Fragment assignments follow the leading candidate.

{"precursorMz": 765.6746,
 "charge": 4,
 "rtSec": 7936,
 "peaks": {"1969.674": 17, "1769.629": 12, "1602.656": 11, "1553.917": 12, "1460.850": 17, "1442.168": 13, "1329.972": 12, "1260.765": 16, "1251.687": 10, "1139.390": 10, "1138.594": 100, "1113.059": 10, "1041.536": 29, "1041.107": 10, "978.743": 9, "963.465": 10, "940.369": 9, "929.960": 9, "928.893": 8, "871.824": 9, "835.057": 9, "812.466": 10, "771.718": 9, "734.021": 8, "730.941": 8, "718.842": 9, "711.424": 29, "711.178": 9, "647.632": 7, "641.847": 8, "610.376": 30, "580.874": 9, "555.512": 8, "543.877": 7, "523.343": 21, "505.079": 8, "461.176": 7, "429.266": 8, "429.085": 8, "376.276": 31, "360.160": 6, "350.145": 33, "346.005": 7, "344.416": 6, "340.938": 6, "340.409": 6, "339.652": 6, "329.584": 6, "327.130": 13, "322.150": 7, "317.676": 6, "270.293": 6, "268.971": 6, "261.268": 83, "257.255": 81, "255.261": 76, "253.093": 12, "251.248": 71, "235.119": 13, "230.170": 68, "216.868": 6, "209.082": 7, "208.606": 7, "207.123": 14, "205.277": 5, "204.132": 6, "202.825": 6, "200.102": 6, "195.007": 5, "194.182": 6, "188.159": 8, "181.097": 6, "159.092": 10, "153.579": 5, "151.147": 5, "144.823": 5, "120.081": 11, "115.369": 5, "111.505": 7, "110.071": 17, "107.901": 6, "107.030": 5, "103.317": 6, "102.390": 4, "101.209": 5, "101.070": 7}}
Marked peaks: 376.276 [y1 +K(+229.16)], 523.343 [y2 +F], 610.376 [y3 +S], 711.424 [y4 +T], 812.466 [y5 +T], 1041.536 [y7 +DN], 1138.594 [y8 +P], 1251.687 [y9 +L], 429.266 [b2 +(+229.16)-QA], 1260.765 [b7], 327.130 [int. PDN], 350.145 [int. PHD], 101.070 [Q immonium], 110.071 [H immonium], 120.081 [F immonium], 230.170 [cleaved tag]
Best match: (+229.16)-QAFLK(+229.16)DVAQPHDLPDNTTSFK(+229.16), confident, 99%
Calculated monoisotopic mass: 3058.6696 Da | Precursor mass error: -0.1 ppm | Share of listed intensity explained: 34% | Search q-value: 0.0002 | Neutral mass: 3058.669 Da

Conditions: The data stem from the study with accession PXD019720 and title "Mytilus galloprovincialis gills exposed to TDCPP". The specimen is from Mytilus galloprovincialis. Conditions of this sample: run type: fraction series; material: gills; mixed conditions: control, solvent control (acetone) and TDCPP 10 µg/L at 7 and 28 days; extract: high pH reversed-phase peptide fraction; fraction: fraction 6. Protein digestion was performed with trypsin. The peptides were measured on LTQ Orbitrap Elite.